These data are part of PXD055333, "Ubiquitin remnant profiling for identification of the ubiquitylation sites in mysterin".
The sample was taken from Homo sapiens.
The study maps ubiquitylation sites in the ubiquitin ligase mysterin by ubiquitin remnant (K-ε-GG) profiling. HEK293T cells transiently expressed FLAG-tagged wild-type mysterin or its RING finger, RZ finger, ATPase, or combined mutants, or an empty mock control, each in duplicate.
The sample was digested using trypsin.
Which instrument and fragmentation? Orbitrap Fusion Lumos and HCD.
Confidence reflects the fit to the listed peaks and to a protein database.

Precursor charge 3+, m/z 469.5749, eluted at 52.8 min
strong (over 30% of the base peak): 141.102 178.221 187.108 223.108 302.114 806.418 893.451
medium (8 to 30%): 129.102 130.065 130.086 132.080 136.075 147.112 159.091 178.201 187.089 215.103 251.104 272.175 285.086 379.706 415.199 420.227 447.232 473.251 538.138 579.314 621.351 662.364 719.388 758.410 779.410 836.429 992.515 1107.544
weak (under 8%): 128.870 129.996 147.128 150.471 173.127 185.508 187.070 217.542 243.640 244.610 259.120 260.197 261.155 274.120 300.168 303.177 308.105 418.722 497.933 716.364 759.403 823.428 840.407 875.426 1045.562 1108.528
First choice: IWDVSSGK(gg)C(cam)LK
Certainty: 99%
Not ruled out: none
Mods: a diglycine remnant of ubiquitin on K8 and carbamidomethylation on C9
Explained intensity: 35%
Backbone bonds with an ion: 9 of 10
Protein match: WD repeat-containing protein 5 (WDR5, P61964)
Organism: Homo sapiens
Residues whose order the peaks leave open: I1-W2
Fragment annotation: 129.102 = y1-H2O+, 130.086 = y1-NH3+, 147.112 = y1+, 159.091 = W immonium, 260.197 = y2+, 272.175 = a2+, 300.168 = b2+, 415.199 = b3+, 420.227 = y3+, 447.232 = y7++, 662.364 = y4+, 719.388 = y5+, 806.418 = y6+, 893.451 = y7+, 992.515 = y8+, 1107.544 = y9+